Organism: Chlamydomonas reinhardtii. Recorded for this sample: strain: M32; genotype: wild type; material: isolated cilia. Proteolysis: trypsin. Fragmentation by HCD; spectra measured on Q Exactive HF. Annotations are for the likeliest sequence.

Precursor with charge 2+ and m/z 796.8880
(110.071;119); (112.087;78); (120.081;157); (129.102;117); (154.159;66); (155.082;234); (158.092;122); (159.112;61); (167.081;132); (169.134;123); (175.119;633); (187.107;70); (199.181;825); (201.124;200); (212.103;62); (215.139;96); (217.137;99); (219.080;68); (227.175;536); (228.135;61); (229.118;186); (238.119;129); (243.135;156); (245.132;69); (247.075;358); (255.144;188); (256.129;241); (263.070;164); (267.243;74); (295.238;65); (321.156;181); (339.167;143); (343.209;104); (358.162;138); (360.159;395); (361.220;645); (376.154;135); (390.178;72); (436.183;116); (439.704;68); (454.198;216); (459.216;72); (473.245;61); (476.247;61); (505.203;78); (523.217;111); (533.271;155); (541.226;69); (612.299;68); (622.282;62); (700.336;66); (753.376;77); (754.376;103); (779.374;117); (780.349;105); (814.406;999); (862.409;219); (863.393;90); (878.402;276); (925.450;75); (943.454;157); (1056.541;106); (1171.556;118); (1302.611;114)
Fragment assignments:
  814.406 y8-CH4SO
  199.181 a2
  361.220 y3
  175.119 y1
  227.175 b2
  360.159 int LMD
  878.402 y8
  256.129 int PGT
  943.454 y9-CH4SO
  358.162 int DLE
  238.119 int PGT-H2O
  158.092 y1-NH3
  1171.556 y11-CH4SO
  343.209 y3-H2O
  112.087 imm. R-NH3
  459.216 y4-NH3
  439.704 y8++
  473.245 b4
  476.247 y4
Sequence: ILMDLEPGTM(+15.99)DSVR - 60%
Observed mass: 1591.761 Da